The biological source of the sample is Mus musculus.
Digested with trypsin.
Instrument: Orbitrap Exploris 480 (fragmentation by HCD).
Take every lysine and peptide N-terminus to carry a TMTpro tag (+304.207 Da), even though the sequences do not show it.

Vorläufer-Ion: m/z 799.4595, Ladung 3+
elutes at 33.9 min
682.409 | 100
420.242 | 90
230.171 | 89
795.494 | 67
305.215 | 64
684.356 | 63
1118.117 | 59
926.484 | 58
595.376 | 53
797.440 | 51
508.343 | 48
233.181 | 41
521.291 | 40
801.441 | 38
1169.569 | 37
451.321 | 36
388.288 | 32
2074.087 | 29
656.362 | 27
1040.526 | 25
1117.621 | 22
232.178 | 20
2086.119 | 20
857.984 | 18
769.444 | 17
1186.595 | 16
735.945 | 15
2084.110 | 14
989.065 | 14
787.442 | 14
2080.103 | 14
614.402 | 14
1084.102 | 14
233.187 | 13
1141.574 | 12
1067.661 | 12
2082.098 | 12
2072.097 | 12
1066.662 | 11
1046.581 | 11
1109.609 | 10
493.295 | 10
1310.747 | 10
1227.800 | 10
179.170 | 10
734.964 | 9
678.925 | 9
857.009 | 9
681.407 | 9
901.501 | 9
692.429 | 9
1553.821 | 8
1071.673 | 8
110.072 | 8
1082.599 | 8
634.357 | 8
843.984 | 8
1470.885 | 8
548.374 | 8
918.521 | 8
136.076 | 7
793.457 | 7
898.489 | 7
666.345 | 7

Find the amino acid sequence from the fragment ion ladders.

Precursor m/z = 799.4595, charge = 3+, neutral mass = 2395.357 Da.

y series read C-terminus first; origin at water plus a proton (19.018):
y1 451.321: +432.303 = K(+304.21)
y2 508.343: +57.022 = G
y3 595.376: +87.033 = S
y4 682.409: +87.033 = S
y5 795.494: +113.085 = L/I
y6 1227.800: +432.306 = K(+304.21)
y8 1470.885: +243.085 = a gap that may be D + Q, or E + N, or G + W (this step gives no order)
From: last y ion; to: whole peptide (MH+); difference: 925.48 = a gap of unknown composition

The b series goes from the N-terminus, and its starting value is a proton (1.007):
b1 420.242: +419.235 = D with the terminal +304.21
b2 521.291: +101.049 = T
b3 684.356: +163.065 = Y
b4 797.440: +113.084 = L/I
b5 926.484: +129.044 = E
b6 1040.526: +114.042 = N
b7 1169.569: +129.043 = E

The matching peptide is DTYLENEKLSSGK; 2395.342 Da is its calculated mass. The masses do not tell L from I, so that choice is not read from the ladders.

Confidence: 99%
Annotated peaks: 136.076 immonium Y, 305.215 whole tag, 420.242 b1, 451.321 y1, 493.295 a2, 508.343 y2, 521.291 b2, 595.376 y3, 614.402 y6^2, 656.362 a3, 666.345 b3-H2O, 678.925 y7^2, 682.409 y4, 684.356 b3, 735.945 y8^2, 769.444 a4, 793.457 p-H2O^3, 795.494 y5, 797.440 b4, 801.441 b8^2, 857.009 y10^2, 857.984 b9^2, 898.489 a5, 901.501 b10^2, 926.484 b5, 989.065 y12^2, 1040.526 b6, 1141.574 a7, 1169.569 b7, 1227.800 y6, 1470.885 y8